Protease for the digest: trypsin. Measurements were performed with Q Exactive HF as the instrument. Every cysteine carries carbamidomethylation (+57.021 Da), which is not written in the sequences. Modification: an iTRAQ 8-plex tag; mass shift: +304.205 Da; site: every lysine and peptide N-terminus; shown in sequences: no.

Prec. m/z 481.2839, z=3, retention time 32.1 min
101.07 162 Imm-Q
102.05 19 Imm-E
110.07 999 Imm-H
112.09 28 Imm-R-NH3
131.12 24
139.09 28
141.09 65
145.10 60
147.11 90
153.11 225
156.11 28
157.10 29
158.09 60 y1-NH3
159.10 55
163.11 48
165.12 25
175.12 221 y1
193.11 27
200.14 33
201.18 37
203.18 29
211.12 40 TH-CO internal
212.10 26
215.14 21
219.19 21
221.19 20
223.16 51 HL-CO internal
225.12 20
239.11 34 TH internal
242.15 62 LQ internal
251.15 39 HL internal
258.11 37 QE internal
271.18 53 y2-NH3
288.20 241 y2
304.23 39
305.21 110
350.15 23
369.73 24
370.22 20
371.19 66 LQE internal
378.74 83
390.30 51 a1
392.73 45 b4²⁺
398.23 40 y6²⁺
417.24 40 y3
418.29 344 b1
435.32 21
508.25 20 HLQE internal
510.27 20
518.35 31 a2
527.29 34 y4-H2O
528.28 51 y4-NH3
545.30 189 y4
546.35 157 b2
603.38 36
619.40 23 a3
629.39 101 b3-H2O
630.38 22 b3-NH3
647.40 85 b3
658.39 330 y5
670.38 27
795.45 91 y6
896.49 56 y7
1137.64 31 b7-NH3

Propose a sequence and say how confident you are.
IQTHLQEIR, 99%

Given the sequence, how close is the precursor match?
Referenced to the computed m/z of 481.2858, the error is -3.9 ppm.

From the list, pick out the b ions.
b1, b2, b3 and b4.

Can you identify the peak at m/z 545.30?
The ion at m/z 545.30 is y4, corresponding to the last 4 residues (QEIR), charge 1+.